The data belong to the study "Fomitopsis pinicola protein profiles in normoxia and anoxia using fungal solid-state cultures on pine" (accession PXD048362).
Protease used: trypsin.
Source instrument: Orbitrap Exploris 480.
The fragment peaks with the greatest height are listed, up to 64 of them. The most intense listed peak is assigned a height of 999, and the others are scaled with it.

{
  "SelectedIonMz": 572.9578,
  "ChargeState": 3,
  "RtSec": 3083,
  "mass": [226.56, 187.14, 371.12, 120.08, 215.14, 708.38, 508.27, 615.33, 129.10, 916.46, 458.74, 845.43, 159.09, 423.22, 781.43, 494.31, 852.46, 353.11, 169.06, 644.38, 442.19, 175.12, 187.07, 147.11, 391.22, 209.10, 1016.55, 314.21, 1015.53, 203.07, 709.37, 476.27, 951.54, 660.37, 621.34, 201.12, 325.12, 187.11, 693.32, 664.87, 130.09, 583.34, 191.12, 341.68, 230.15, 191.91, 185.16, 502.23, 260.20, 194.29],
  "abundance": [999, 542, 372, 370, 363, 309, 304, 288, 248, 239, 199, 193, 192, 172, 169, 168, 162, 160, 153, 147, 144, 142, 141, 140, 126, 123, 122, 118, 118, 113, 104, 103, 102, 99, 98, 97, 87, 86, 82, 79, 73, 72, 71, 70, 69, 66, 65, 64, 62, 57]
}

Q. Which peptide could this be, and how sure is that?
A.
1. EGSDVTIVAHSLM(ox)VSR - 0.99

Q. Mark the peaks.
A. 175.12 = y1 | 621.34 = y5 | 708.38 = y6 | 845.43 = y7 | 423.22 = y7^2 | 916.46 = y8 | 458.74 = y8^2 | 1015.53 = y9 | 508.27 = y9^2 | 615.33 = y11^2 | 664.87 = y12^2 | 187.07 = b2 | 781.43 = y7-CH4SO | 391.22 = y7-CH4SO^2 | 852.46 = y8-CH4SO | 951.54 = y9-CH4SO | 583.34 = y11-CH4SO^2 | 169.06 = b2-H2O | 371.12 = b4-H2O | 314.21 = internal VTI

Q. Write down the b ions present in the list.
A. b2.